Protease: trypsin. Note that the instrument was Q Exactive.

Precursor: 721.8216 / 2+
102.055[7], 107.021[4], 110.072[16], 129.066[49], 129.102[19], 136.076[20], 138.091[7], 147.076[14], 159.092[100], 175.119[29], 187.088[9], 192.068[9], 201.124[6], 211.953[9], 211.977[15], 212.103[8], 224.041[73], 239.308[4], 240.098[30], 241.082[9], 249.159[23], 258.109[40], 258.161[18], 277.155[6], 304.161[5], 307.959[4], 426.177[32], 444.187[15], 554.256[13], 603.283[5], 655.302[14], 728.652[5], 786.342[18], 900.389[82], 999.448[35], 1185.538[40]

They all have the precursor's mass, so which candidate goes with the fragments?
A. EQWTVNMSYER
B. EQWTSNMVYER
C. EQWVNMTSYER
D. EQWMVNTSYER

It is C, EQWVNMTSYER.

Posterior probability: 99%
What each peak is:
102.055: a1
136.076: imm Y
159.092: imm W
175.119: y1
240.098: b2-H2O
241.082: b2-NH3
258.109: b2
304.161: y2
426.177: b3-H2O
444.187: b3
554.256: y4
655.302: y5
786.342: y6
900.389: y7
999.448: y8
1185.538: y9